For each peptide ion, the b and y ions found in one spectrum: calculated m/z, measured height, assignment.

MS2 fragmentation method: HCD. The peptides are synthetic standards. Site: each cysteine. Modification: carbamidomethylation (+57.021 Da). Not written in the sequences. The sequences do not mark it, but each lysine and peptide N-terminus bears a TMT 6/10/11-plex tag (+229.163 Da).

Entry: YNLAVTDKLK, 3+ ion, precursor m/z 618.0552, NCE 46
m=376.276 i=790 y1
m=393.234 i=440 b1
m=423.812 i=170 y3^2
m=489.360 i=270 y2
m=507.276 i=1000 b2
m=620.361 i=520 b3
m=691.398 i=560 b4
m=790.466 i=170 b5
m=846.618 i=90 y3
m=891.514 i=70 b6
m=961.645 i=60 y4
m=1006.541 i=180 b7
m=1062.692 i=80 y5

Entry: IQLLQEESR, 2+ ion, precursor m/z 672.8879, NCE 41
m=175.119 i=480 y1
m=262.151 i=1000 y2
m=343.254 i=540 b1
m=391.194 i=290 y3
m=471.313 i=880 b2
m=520.236 i=100 y4
m=584.397 i=920 b3
m=648.295 i=120 y5
m=697.481 i=570 b4
m=761.379 i=200 y6
m=825.540 i=300 b5
m=874.463 i=220 y7
m=954.582 i=210 b6
m=1002.521 i=410 y8
m=1083.625 i=120 b7

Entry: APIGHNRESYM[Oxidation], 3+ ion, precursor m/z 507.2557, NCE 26
m=166.053 i=300 y1
m=301.207 i=110 b1
m=329.117 i=60 y2
m=353.216 i=120 b5^2
m=410.237 i=60 b6^2
m=416.149 i=20 y3
m=476.701 i=180 y7^2
m=488.288 i=60 b7^2
m=505.211 i=80 y8^2
m=511.344 i=90 b3
m=552.809 i=90 b8^2
m=568.366 i=320 b4
m=596.325 i=340 b9^2
m=610.280 i=20 y10^2
m=677.857 i=1000 b10^2
m=701.292 i=60 y5
m=815.335 i=310 y6
m=952.394 i=30 y7
m=1009.416 i=60 y8